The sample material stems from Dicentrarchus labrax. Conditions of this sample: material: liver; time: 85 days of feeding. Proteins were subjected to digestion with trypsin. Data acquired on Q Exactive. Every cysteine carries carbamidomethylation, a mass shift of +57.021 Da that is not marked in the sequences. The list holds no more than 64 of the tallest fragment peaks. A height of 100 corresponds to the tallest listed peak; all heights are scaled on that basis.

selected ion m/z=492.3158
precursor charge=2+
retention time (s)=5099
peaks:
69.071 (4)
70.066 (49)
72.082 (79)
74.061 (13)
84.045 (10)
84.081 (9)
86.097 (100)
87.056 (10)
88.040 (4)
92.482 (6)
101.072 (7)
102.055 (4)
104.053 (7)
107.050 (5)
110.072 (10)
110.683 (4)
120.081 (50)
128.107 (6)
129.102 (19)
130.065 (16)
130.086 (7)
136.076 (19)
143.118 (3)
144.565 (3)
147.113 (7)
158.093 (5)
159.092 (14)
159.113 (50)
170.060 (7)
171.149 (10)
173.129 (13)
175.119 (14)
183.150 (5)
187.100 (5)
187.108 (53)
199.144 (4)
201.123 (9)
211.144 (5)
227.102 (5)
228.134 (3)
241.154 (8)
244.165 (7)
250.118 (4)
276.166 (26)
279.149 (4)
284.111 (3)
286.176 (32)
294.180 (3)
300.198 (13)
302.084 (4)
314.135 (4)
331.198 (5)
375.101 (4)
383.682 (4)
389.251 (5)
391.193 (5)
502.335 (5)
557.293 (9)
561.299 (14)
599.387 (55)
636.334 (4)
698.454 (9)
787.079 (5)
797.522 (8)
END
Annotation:
175.12  y1
276.17  y2
389.25  y3
502.34  y4
599.39  y5
300.20  y5^2
698.45  y6
797.52  y7
187.11  b2
286.18  b3
158.09  y1-NH3
159.11  a2
171.15  int VV-CO
183.15  int PL-CO
199.14  int VV
211.14  int PL
70.07  imm P
72.08  imm V
74.06  imm T
86.10  imm L/I
Ranking:
1. SVVVPLLTR (99%)
Modified residues: none | Elemental formula: C45H82N12O12 | Precursor mass error: -0.5 ppm | Explained intensity: 60% | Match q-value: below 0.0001 | Protein: Epidermal growth factor receptor kinase substrate 8-like protein 1 (eps8a, A0A8P4G399) | Location: 375-383 | Taxon: Dicentrarchus labrax | Residues whose order the peaks leave open: S1-V2